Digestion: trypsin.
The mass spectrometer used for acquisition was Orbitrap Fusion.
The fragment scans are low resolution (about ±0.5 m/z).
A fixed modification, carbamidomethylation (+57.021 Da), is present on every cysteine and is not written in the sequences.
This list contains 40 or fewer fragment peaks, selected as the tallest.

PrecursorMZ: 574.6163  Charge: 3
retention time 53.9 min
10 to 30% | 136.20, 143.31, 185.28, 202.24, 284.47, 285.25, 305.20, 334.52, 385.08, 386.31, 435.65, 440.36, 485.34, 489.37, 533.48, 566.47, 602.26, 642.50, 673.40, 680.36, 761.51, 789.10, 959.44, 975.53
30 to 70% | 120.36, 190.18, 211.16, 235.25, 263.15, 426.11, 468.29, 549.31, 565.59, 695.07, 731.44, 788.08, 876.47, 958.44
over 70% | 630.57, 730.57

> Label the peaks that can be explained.
235.25 -> a(2) | 263.15 -> b(2) | 533.48 -> y(4) | 602.26 -> y(10)²⁺ | 630.57 -> y(11)²⁺ | 695.07 -> y(12)²⁺ | 730.57 -> y(13)²⁺ | 761.51 -> y(6) | 788.08 -> y(14)²⁺ | 876.47 -> y(7) | 975.53 -> y(8)

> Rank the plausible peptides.
FDAEGNLVDEVTKER [99%]

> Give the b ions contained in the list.
b2.

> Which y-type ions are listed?
y4, y6, y7, y8, y10, y11, y12, y13 and y14.

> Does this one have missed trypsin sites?
No cut occurred after K13, so the count is 1.